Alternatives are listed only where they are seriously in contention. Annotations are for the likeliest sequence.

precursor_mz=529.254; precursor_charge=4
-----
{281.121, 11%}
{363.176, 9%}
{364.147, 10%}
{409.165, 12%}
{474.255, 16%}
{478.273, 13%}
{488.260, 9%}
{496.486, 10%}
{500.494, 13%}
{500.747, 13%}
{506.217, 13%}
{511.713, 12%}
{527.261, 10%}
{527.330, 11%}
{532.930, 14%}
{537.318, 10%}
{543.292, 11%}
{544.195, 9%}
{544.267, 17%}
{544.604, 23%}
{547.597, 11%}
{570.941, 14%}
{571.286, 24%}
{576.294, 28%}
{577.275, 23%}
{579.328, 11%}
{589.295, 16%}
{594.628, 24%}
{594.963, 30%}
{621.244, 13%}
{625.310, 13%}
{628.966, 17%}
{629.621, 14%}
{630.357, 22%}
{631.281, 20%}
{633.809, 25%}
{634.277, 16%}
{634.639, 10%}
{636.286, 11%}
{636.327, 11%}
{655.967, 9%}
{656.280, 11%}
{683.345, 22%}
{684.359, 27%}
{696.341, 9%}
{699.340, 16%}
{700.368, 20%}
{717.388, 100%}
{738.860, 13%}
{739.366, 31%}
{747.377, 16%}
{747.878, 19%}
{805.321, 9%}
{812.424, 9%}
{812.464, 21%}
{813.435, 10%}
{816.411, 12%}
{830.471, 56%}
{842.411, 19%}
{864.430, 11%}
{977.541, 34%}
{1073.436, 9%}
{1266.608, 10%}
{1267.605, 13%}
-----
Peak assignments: 474.255 -> y4, 630.357 -> y5 +R, 717.388 -> y6 +S, 830.471 -> y7 +L, 977.541 -> y8 +F, 576.294 -> y9^2+ +C[Propionamide], 1266.608 -> y10 +D, 633.809 -> y10^2+, 683.345 -> y11^2+ +V, 747.377 -> y12^2+ +Q, 544.267 -> y13^3+ +H, 864.430 -> y14^2+ +P, 634.639 -> y15^3+ +C[Propionamide], 500.494 -> y16^4+ +P, 621.244 -> b5, 700.368 -> y6-NH3, 812.464 -> y7-H2O, 738.860 -> y12-NH3^2+, 363.176 -> PHQ internal, 409.165 -> C[Propionamide]PH internal, 506.217 -> PC[Propionamide]PH internal, 577.275 -> PHQVD internal, 634.277 -> PC[Propionamide]PHQ internal, 500.747 -> y16^4+ isotope, 544.604 -> y13^3+ isotope, 747.878 -> y12^2+ isotope, 1267.605 -> y10 isotope
Proposed peptides:
1. DPC[Propionamide]PHQVDC[Propionamide]FLSRPTEK - very high
Modifications: propionamide on C3 and propionamide on C9
Formula: C90H140N26O29S2
Calculated mass: 2112.9721 Da
Backbone bonds with an ion: 13 of 16
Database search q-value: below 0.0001
From protein: Gap junction alpha-1 protein (GJA1, P17302)
Protein positions: 190-206
Organism: Homo sapiens
Measured neutral mass: 2112.987 Da

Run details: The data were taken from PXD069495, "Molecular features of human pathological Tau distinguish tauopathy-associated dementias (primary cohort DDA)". Sample from Homo sapiens. Recorded for this sample: material: cerebral cortex; clinical group: chronic traumatic encephalopathy; extract: sarkosyl-insoluble fraction. Proteolytic enzyme: trypsin. Instrument = timsTOF Pro.